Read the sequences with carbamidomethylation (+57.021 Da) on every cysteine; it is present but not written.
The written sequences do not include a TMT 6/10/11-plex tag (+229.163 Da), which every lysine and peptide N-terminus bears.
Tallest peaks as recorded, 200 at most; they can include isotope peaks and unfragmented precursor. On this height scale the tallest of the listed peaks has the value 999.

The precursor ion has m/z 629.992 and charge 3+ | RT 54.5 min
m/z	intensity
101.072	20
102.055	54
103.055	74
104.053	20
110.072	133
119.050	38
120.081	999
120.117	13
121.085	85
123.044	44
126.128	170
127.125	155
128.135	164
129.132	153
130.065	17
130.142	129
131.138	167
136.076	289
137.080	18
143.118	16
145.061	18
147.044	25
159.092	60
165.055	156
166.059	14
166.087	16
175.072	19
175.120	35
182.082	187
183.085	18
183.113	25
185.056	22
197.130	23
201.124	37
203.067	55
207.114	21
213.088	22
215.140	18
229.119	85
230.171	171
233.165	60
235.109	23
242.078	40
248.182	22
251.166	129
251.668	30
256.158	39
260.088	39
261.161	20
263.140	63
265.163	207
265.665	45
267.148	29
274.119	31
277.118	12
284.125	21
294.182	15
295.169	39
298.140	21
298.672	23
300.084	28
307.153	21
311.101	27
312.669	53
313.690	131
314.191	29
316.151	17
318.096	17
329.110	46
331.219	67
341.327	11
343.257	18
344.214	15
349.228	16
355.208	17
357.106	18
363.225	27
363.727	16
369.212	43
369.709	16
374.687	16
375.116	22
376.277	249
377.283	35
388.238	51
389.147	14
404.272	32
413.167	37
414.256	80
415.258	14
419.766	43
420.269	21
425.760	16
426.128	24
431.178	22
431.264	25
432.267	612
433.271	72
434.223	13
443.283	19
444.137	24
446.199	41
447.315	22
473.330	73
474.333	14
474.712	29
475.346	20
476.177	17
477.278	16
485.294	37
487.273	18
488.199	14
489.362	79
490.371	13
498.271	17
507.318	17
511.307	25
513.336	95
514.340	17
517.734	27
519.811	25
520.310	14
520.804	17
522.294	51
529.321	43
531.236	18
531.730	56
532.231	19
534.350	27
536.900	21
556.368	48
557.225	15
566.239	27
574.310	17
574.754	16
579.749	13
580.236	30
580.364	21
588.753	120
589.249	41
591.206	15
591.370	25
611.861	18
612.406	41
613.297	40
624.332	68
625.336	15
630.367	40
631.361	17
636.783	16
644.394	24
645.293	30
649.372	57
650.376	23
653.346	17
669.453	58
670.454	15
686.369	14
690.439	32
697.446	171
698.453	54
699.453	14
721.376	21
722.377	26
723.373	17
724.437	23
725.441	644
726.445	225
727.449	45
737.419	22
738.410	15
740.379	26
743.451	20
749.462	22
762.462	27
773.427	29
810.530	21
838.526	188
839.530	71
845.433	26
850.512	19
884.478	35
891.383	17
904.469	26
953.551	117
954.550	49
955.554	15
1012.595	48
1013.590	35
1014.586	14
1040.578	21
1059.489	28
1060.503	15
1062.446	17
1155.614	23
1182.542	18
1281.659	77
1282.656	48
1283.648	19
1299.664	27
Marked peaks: 182.082: y1 +Y; 295.169: y2 +L; 331.219: b1 +T; 432.267: b2 +T; 529.321: b3 +P; 725.441: b5 +PV; 838.526: b6 +L; 953.551: b7 +D; 1040.578: b8 +S; 1155.614: b9 +D; 1299.664: b11 +GS; 414.256: b2-H2O; 511.307: b3-H2O; 1281.659: b11-H2O; 404.272: a2; 697.446: a5; 810.530: a6; 1012.595: a8; 145.061: GS internal; 175.072: DS-CO internal; 185.056: DS-H2O internal; 197.130: PV internal; 201.124: LD-CO internal; 203.067: DS internal; 207.114: SF-CO internal; 229.119: LD internal; 233.165: FL-CO internal; 235.109: SF internal; 242.078: SDG-H2O internal; 260.088: SDG internal; 261.161: FL internal; 294.182: PPV internal; 298.140: LDS-H2O internal; 300.084: DSD-H2O internal; 316.151: LDS internal; 318.096: DSD internal; 375.116: DSDG internal; 431.178: LDSD internal; 522.294: PPVLD internal; 120.081: immonium F; 136.076: immonium Y; 230.171: cleaved tag; 126.128: reporter ion; 127.125: reporter ion; 128.135: reporter ion; 129.132: reporter ion; 130.142: reporter ion; 131.138: reporter ion; 121.085: immonium F iso1; 137.080: immonium Y iso1; 183.085: y1 iso1; 415.258: b2-H2O iso1; 433.271: b2 iso1; 698.453: a5 iso1; 699.453: a5 iso2; 726.445: b5 iso1; 727.449: b5 iso2; 839.530: b6 iso1; 954.550: b7 iso1; 955.554: b7 iso2; 1013.590: a8 iso1; 1014.586: a8 iso2; 1282.656: b11-H2O iso1
Peptide call: TTPPVLDSDGSFFLY
Confidence: 0.99
Mods: only the fixed ones | Theoretical neutral mass: 1886.9505 Da | Share of listed intensity explained: 57% | Bonds covered: 11 of 14 | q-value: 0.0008 | Specificity: one end was not made by the enzyme

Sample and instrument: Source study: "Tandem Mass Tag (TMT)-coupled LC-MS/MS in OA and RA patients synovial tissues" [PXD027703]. Taxonomy: Homo sapiens. Recorded for this sample: run type: fraction series; material: synovial tissue; mixed groups: rheumatoid arthritis pools and osteoarthritis pools; extract: high pH reversed-phase peptide fraction. The proteins underwent trypsin digestion. Precursors were fragmented using HCD; instrument: Q Exactive.